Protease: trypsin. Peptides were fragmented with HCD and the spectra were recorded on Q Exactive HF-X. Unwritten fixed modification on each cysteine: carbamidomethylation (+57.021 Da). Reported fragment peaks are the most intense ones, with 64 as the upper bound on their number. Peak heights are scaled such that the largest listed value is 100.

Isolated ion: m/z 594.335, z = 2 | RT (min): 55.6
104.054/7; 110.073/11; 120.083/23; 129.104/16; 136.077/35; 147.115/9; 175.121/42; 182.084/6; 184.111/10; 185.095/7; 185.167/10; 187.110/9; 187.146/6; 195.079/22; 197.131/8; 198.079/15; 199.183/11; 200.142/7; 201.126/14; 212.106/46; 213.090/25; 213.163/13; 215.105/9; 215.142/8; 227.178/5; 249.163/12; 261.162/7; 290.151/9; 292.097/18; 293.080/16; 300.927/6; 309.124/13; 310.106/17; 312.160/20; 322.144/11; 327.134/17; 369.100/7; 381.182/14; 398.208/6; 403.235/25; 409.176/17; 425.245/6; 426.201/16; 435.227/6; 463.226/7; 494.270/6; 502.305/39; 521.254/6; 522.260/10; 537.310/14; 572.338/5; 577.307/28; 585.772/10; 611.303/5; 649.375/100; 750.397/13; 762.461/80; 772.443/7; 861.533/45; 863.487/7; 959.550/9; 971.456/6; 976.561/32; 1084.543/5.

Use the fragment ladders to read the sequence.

The 2+ precursor ion, m/z 594.335, has neutral mass 1186.655 Da.

Beginning at water plus a proton (19.018), read the y ions from the C-terminus:
y1 175.121: +156.103 = R
y2 290.151: +115.030 = D
y3 403.235: +113.084 = L/I
y4 502.305: +99.070 = V
y5 649.375: +147.070 = F
y6 762.461: +113.086 = L/I
y7 861.533: +99.072 = V
y8 976.561: +115.028 = D
MH+ minus the last y ion: 211.10 = possibly N + P

Here is the b series, read from the N-terminus and starting from a proton (1.007):
b2 212.106: +211.099 = possibly N + P
b3 327.134: +115.028 = D
b4 426.201: +99.067 = V

That gives [gap 211.099]DVLFVLDR; these steps do not settle the rest. L is written for L/I.

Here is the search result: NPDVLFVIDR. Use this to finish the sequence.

211.099 Da is NP, whose residues add up to 211.096.
The whole peptide comes to 1186.635 Da, against 1186.655 measured.

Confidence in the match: high
Fragment ions: {"175.121": "y1 +R", "290.151": "y2 +D", "403.235": "y3 +I", "502.305": "y4 +V", "649.375": "y5 +F", "762.461": "y6 +L", "861.533": "y7 +V", "976.561": "y8 +D", "537.310": "y9++ +P", "212.106": "b2 +NP", "327.134": "b3 +D", "426.201": "b4 +V", "195.079": "b2-NH3", "309.124": "b3-H2O", "310.106": "b3-NH3", "409.176": "b4-NH3", "522.260": "b5-NH3", "184.111": "a2", "398.208": "a4", "185.095": "int(PD-CO)", "185.167": "int(VL-CO)", "187.110": "int(DV-CO)", "213.090": "int(PD)", "213.163": "int(VL)", "215.105": "int(DV)", "261.162": "int(LF)", "312.160": "int(PDV)", "425.245": "int(PDVL)", "120.083": "imm. F"}